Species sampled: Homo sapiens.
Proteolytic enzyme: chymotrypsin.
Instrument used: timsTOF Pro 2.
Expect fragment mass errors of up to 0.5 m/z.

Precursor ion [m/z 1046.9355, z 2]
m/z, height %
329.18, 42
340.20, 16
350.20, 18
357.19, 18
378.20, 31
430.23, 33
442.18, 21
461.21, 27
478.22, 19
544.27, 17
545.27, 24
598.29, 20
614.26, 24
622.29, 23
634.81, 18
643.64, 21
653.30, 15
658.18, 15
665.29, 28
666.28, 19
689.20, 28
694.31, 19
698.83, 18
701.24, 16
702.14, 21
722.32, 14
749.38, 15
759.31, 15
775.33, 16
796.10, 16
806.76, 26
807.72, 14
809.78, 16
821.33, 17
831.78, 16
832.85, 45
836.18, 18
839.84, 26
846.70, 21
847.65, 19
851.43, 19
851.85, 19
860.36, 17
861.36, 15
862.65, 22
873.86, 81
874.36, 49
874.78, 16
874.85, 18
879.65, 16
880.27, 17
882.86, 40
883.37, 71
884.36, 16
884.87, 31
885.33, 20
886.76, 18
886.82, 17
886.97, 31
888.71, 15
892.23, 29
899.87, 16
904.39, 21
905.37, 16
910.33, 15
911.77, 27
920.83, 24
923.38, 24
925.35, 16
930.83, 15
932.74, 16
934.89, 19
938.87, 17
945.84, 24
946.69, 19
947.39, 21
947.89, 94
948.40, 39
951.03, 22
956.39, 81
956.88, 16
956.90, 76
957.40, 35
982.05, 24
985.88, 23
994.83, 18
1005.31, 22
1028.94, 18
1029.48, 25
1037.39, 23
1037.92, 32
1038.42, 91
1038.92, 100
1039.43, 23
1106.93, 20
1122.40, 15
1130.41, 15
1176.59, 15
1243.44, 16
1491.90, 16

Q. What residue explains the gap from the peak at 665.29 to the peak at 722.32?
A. Subtraction gives 57.03, which matches the residue mass of glycine (G) (57.02).

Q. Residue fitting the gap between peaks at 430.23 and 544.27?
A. A residue mass of 114.04, that of asparagine (N), matches the observed gap of 114.04.

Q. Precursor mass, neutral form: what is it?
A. A neutral mass of 2091.856 Da follows from (m/z − 1.00728) × 2.

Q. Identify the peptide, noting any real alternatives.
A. TFEGETGKNPDEEDNTFY (very strong, 99%)

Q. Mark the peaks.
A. 329.18: y2, 350.20: a3, 378.20: b3, 430.23: y3, 544.27: y4, 665.29: b6, 694.31: a7, 722.32: b7, 882.86: b16 2+, 956.39: b17 2+, 1038.42: prec-H2O 2+, 1176.59: b11, 1243.44: y10

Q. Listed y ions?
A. y2, y3, y4 and y10.

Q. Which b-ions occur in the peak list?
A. b3, b6, b7, b11, b16 and b17.

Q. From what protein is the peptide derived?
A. Latexin (LXN, Q9BS40), residues 90 to 107.

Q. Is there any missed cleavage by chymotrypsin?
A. The enzyme failed to cut after F2 and F17, giving a count of 2.